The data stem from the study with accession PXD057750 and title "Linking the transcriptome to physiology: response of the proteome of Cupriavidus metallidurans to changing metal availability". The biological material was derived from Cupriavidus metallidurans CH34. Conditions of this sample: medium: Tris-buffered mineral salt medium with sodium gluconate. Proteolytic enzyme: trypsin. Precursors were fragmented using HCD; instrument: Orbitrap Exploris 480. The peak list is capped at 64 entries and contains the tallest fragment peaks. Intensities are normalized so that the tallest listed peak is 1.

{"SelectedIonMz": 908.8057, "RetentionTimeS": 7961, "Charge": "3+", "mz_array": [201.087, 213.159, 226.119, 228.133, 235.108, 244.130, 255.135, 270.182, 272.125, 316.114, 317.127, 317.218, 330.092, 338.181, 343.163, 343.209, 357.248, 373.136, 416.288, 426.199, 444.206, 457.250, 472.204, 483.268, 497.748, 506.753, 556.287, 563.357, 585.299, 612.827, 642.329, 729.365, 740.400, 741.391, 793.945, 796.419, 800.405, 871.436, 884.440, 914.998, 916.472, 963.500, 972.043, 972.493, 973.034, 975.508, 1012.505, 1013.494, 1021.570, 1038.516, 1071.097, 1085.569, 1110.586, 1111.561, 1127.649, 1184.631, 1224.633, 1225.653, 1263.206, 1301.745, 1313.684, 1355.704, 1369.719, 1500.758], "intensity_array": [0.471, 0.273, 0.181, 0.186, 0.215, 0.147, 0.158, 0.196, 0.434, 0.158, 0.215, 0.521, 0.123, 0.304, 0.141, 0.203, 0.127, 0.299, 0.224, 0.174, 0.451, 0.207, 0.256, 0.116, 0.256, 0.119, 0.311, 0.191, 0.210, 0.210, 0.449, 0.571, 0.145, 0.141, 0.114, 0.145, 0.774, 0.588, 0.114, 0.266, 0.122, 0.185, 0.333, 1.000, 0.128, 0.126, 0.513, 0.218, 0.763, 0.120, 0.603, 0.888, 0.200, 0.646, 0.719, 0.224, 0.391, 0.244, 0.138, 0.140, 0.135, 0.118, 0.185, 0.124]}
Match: AGVKPDQ(+0.98)VSEVIMGQVLTAASGQNPAR
Confidence in the match: 0.95
Modifications: deamidation on Q7; Calculated mass: 2723.3912 Da; Explained intensity: 49%; Protein's organism: Cupriavidus metallidurans; Observed mass: 2723.395 Da; Order not fixed by the main ion series: A1-V3, K4-V8, S9-E10, G14-Q15, P25-R27
Peak assignments:
- y3, 343.209
- y4, 457.250
- y5, 585.299
- y6, 642.329
- y7, 729.365
- y8, 800.405
- y9, 871.436
- y10, 972.493
- y11, 1085.569
- y12, 1184.631
- y14, 1369.719
- y15, 1500.758
- b3, 228.133
- b8, 796.419
- b10, 1012.505
- b10++, 506.753
- b11, 1111.561
- b11++, 556.287
- b12, 1224.633
- b12++, 612.827
- b13, 1355.704
- b10-H2O++, 497.748
- int. VI, 213.159
- int. TAA-H2O, 226.119
- int. TAA, 244.130
- int. MGQ, 317.127